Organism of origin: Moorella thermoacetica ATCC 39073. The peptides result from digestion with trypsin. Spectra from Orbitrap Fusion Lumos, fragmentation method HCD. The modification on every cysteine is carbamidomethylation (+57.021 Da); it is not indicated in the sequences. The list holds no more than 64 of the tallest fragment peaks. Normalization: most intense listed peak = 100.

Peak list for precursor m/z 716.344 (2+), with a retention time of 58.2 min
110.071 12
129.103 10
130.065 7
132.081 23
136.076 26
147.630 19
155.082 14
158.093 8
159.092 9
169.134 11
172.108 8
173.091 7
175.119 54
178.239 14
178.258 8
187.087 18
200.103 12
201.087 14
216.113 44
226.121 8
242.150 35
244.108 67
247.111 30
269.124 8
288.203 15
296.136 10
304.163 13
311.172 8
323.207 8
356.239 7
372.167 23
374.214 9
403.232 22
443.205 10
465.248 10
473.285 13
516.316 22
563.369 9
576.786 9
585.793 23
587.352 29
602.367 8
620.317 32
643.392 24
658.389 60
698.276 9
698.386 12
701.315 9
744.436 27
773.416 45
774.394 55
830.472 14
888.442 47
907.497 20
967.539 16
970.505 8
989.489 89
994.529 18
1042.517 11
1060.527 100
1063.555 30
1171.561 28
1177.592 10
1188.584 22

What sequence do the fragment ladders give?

At charge 2+, a precursor m/z of 716.344 gives a neutral mass of 1430.673 Da.

y ions, from the C-terminus, starting at water plus a proton (19.018):
y1 175.119: +156.101 = R
y2 304.163: +129.044 = E
y3 403.232: +99.069 = V
y4 516.316: +113.084 = L/I
y5 587.352: +71.036 = A
y6 658.389: +71.037 = A
y7 773.416: +115.027 = D
y8 888.442: +115.026 = D
y9 989.489: +101.047 = T
y10 1060.527: +71.038 = A
y11 1188.584: +128.057 = Q
Gap from the last y ion to MH+: 243.10 = possibly D + Q, or E + N, or G + W

In the b series, reading runs from the N-terminus and begins at a proton (1.007):
b2 244.108: +243.101 = possibly D + Q, or E + N, or G + W
b3 372.167: +128.059 = Q
b4 443.205: +71.038 = A

That gives {243.101}QATDDAALVER; these steps do not settle the rest. L = Leu or Ile.

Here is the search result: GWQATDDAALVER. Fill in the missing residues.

Gap 243.101 -> GW (243.101)
The whole peptide comes to 1430.679 Da, against 1430.673 measured.

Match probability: 0.99
Fragment assignments: 155.082 -> AT-H2O internal, 158.093 -> y1-NH3, 159.092 -> immonium W, 172.108 -> QA-CO internal, 173.091 -> AT internal, 175.119 -> y1, 200.103 -> QA internal, 216.113 -> a2, 244.108 -> b2, 304.163 -> y2, 372.167 -> b3, 403.232 -> y3, 443.205 -> b4, 516.316 -> y4, 585.793 -> y11-H2O++, 587.352 -> y5, 658.389 -> y6, 773.416 -> y7, 888.442 -> y8, 989.489 -> y9, 1042.517 -> y10-H2O, 1060.527 -> y10, 1171.561 -> y11-NH3, 1188.584 -> y11